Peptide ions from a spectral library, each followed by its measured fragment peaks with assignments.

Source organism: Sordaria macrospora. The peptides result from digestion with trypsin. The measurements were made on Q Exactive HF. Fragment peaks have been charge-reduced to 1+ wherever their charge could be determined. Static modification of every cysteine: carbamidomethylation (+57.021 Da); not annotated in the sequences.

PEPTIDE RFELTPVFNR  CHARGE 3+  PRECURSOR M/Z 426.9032
1) mass=101.072;height=1.14
2) mass=102.056;height=1.49 Imm-E
3) mass=110.072;height=1.29
4) mass=112.088;height=3.55 Imm-R-NH3
5) mass=115.087;height=1.49
6) mass=120.081;height=33.30 Imm-F
7) mass=129.103;height=5.14
8) mass=130.087;height=1.73
9) mass=136.076;height=12.12
10) mass=147.113;height=2.79
11) mass=152.108;height=3.94
12) mass=156.078;height=1.31
13) mass=157.109;height=1.70 y1-H2O
14) mass=157.134;height=1.66
15) mass=158.093;height=3.87 y1-NH3
16) mass=159.078;height=1.62
17) mass=159.092;height=2.37
18) mass=169.134;height=25.66 int PV-CO
19) mass=175.087;height=5.13
20) mass=175.119;height=27.86 y1
21) mass=177.103;height=4.11
22) mass=183.150;height=4.20
23) mass=187.072;height=1.12
24) mass=197.129;height=11.91 int PV
25) mass=201.123;height=1.12
26) mass=205.100;height=2.40
27) mass=211.145;height=1.43
28) mass=217.135;height=2.74
29) mass=228.135;height=4.73
30) mass=255.109;height=1.39
31) mass=259.156;height=1.34
32) mass=262.120;height=1.60 int FN
33) mass=272.136;height=5.47 y2-NH3
34) mass=287.152;height=1.18 b2-NH3
35) mass=288.203;height=3.23
36) mass=289.163;height=3.79 y2
37) mass=290.145;height=6.84
38) mass=304.177;height=5.19 b2
39) mass=306.162;height=3.23
40) mass=315.174;height=3.75 b5-H2O++
41) mass=324.180;height=5.37 b5++
42) mass=335.148;height=1.14
43) mass=344.197;height=1.12 int PVF
44) mass=346.191;height=2.88
45) mass=349.704;height=7.36
46) mass=352.218;height=1.13
47) mass=359.241;height=1.37
48) mass=402.179;height=3.19
49) mass=405.225;height=5.67 a3
50) mass=415.209;height=1.51 b3-H2O
51) mass=416.196;height=2.82 b3-NH3
52) mass=416.262;height=25.42
53) mass=419.201;height=5.17 y3-NH3
54) mass=433.220;height=62.60 b3
55) mass=436.231;height=59.81 y3
56) mass=450.249;height=1.03
57) mass=463.210;height=1.24
58) mass=464.775;height=7.39
59) mass=473.779;height=2.85
60) mass=518.308;height=13.04 a4
61) mass=529.344;height=6.67
62) mass=531.317;height=1.09
63) mass=535.299;height=32.62 y4
64) mass=542.273;height=1.16
65) mass=546.305;height=49.10 b4
66) mass=562.297;height=1.20
67) mass=575.329;height=2.74
68) mass=601.347;height=7.82
69) mass=602.333;height=1.68
70) mass=603.326;height=18.81
71) mass=615.326;height=3.41 y5-NH3
72) mass=618.339;height=1.28
73) mass=619.356;height=14.51 a5
74) mass=629.341;height=18.64 b5-H2O
75) mass=632.352;height=100.00 y5
76) mass=633.246;height=1.22
77) mass=647.350;height=21.11 b5
78) mass=733.366;height=5.51
79) mass=845.496;height=3.14
80) mass=846.445;height=5.21
81) mass=929.544;height=19.41
82) mass=943.497;height=9.94
83) mass=947.552;height=7.17
Chance of being right: 99%

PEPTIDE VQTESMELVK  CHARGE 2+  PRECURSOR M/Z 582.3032
1) mass=84.045;height=11.32 Imm-E-H2O
2) mass=84.082;height=12.04 Imm-K-NH3
3) mass=86.097;height=45.04 Imm-L/I
4) mass=101.072;height=11.39 Imm-Q
5) mass=102.056;height=10.18 Imm-E
6) mass=110.072;height=19.58
7) mass=117.103;height=64.06
8) mass=120.081;height=11.93
9) mass=129.066;height=4.13
10) mass=129.103;height=23.69 y1-H2O
11) mass=130.087;height=15.77 y1-NH3
12) mass=136.076;height=20.85
13) mass=147.113;height=38.96 y1
14) mass=156.077;height=9.58
15) mass=157.134;height=3.86
16) mass=159.092;height=10.47
17) mass=173.128;height=4.25
18) mass=175.119;height=15.32
19) mass=183.114;height=5.54
20) mass=185.093;height=5.44
21) mass=185.166;height=5.88 int LV-CO
22) mass=187.144;height=23.56
23) mass=188.071;height=19.80
24) mass=194.082;height=13.92
25) mass=197.129;height=3.72
26) mass=199.181;height=3.79
27) mass=200.140;height=8.16 a2
28) mass=201.123;height=4.08
29) mass=203.103;height=3.98 int TE-CO
30) mass=205.098;height=7.10
31) mass=207.114;height=4.56
32) mass=211.108;height=47.44 b2-NH3
33) mass=212.108;height=6.92
34) mass=213.087;height=7.70 int TE-H2O
35) mass=213.160;height=3.92 int LV
36) mass=215.140;height=21.80 int EL-CO
37) mass=216.099;height=3.90
38) mass=219.081;height=4.75 int SM
39) mass=223.107;height=4.73
40) mass=227.115;height=4.96
41) mass=228.135;height=72.02 b2
42) mass=230.114;height=5.57 int QT
43) mass=231.098;height=4.49 int TE
44) mass=237.135;height=6.58
45) mass=243.135;height=8.95 int EL
46) mass=246.182;height=15.94 y2
47) mass=261.090;height=5.38 int ME
48) mass=308.167;height=4.49
49) mass=311.172;height=4.89 b3-H2O
50) mass=318.130;height=5.58 int TES
51) mass=326.174;height=5.23
52) mass=329.183;height=7.72 b3
53) mass=330.113;height=4.84 int ESM-H2O
54) mass=348.123;height=14.48 int ESM
55) mass=359.266;height=19.07 y3
56) mass=374.175;height=6.13 int MEL
57) mass=388.159;height=4.86
58) mass=397.209;height=4.10
59) mass=411.148;height=5.11
60) mass=429.161;height=3.69
61) mass=461.207;height=9.19 int SMEL
62) mass=488.307;height=12.30 y4
63) mass=501.260;height=4.92
64) mass=515.754;height=3.68
65) mass=524.758;height=3.63
66) mass=542.189;height=5.55
67) mass=543.326;height=4.03
68) mass=560.195;height=8.16
69) mass=564.784;height=3.92
70) mass=565.270;height=9.55
71) mass=578.214;height=8.32
72) mass=619.350;height=8.00 y5
73) mass=663.301;height=3.68
74) mass=665.356;height=4.53
75) mass=673.287;height=9.19
76) mass=689.247;height=5.08
77) mass=691.297;height=7.75
78) mass=706.382;height=37.18 y6
79) mass=730.370;height=4.79
80) mass=772.353;height=4.50
81) mass=817.437;height=6.19
82) mass=835.425;height=17.30 y7
83) mass=915.502;height=8.64
84) mass=918.451;height=5.82
85) mass=918.465;height=4.03 y8-H2O
86) mass=923.451;height=4.32
87) mass=936.473;height=100.00 y8
88) mass=968.409;height=8.03
89) mass=986.413;height=8.87
90) mass=1011.479;height=5.37
91) mass=1028.511;height=17.76
92) mass=1029.494;height=3.68
93) mass=1046.520;height=34.77 y9-H2O
94) mass=1047.507;height=16.08 y9-NH3
95) mass=1071.508;height=13.60
96) mass=1081.495;height=7.08
97) mass=1099.505;height=28.25
98) mass=1148.456;height=6.52
99) mass=1212.584;height=9.21
100) mass=1326.626;height=10.14
Chance of being right: 99%

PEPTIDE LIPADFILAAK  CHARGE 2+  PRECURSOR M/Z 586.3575
1) mass=84.045;height=6.86
2) mass=84.082;height=6.14 Imm-K-NH3
3) mass=86.097;height=75.73 Imm-L/I
4) mass=87.056;height=2.47
5) mass=101.072;height=3.15
6) mass=102.056;height=4.90
7) mass=110.072;height=6.84
8) mass=120.081;height=24.66 Imm-F
9) mass=129.103;height=12.48 y1-H2O
10) mass=130.065;height=5.73
11) mass=130.087;height=6.81 y1-NH3
12) mass=132.081;height=2.20
13) mass=133.043;height=5.25
14) mass=136.076;height=8.18
15) mass=141.103;height=22.38 int PA-CO
16) mass=143.118;height=6.23
17) mass=147.113;height=12.96 y1
18) mass=158.094;height=1.88
19) mass=159.092;height=19.54
20) mass=169.098;height=17.68 int PA
21) mass=169.134;height=5.16
22) mass=171.113;height=8.50
23) mass=173.093;height=2.74
24) mass=173.129;height=4.63
25) mass=175.120;height=10.04
26) mass=183.113;height=2.45
27) mass=183.150;height=2.25
28) mass=185.129;height=2.05 int LA
29) mass=185.165;height=3.38
30) mass=186.089;height=1.93
31) mass=187.108;height=10.42
32) mass=197.128;height=4.13
33) mass=199.181;height=62.11 a2
34) mass=200.140;height=3.93 y2-H2O
35) mass=201.088;height=2.57
36) mass=201.124;height=3.89 y2-NH3
37) mass=212.105;height=2.04
38) mass=213.160;height=1.85
39) mass=215.103;height=3.46
40) mass=215.139;height=2.44
41) mass=218.150;height=7.89 y2
42) mass=221.129;height=2.77
43) mass=227.176;height=12.59 b2
44) mass=228.135;height=2.47
45) mass=229.119;height=2.44
46) mass=233.166;height=3.79 int FI-CO
47) mass=243.135;height=2.06
48) mass=261.160;height=2.67 int FI
49) mass=263.104;height=2.53 int DF
50) mass=264.196;height=16.55
51) mass=272.172;height=2.27
52) mass=284.125;height=17.36 int PAD
53) mass=286.139;height=2.66
54) mass=289.188;height=8.54 y3
55) mass=329.192;height=6.27
56) mass=334.142;height=1.98 int ADF
57) mass=376.188;height=5.68 int DFI
58) mass=389.185;height=1.88
59) mass=402.272;height=11.12 y4
60) mass=403.196;height=5.46
61) mass=428.261;height=6.79
62) mass=431.194;height=14.16 int PADF
63) mass=445.279;height=2.07 int FILA
64) mass=447.222;height=4.70 int ADFI
65) mass=480.793;height=2.49
66) mass=489.273;height=3.13 int DFIL
67) mass=514.302;height=2.54
68) mass=515.362;height=4.43 y5
69) mass=516.279;height=3.72
70) mass=543.287;height=4.67
71) mass=544.280;height=14.07 int PADFI
72) mass=560.307;height=3.43
73) mass=561.273;height=3.04
74) mass=573.343;height=4.01
75) mass=615.317;height=2.36
76) mass=629.363;height=2.05 a6
77) mass=631.343;height=2.78
78) mass=657.361;height=8.48 b6
79) mass=662.426;height=8.84 y6
80) mass=690.360;height=3.56
81) mass=700.398;height=4.43
82) mass=728.400;height=6.10
83) mass=744.395;height=2.90
84) mass=758.364;height=1.87
85) mass=764.456;height=2.46
86) mass=773.450;height=3.92
87) mass=777.454;height=27.78 y7
88) mass=799.438;height=2.31
89) mass=848.490;height=29.42 y8
90) mass=872.404;height=7.94
91) mass=888.485;height=5.12
92) mass=890.413;height=9.36
93) mass=945.543;height=100.00 y9
94) mass=985.490;height=3.74
95) mass=1001.566;height=2.89
96) mass=1003.496;height=6.96
97) mass=1167.570;height=2.94
98) mass=1202.720;height=2.31
99) mass=1218.567;height=3.96
100) mass=1236.582;height=8.61
Chance of being right: 99%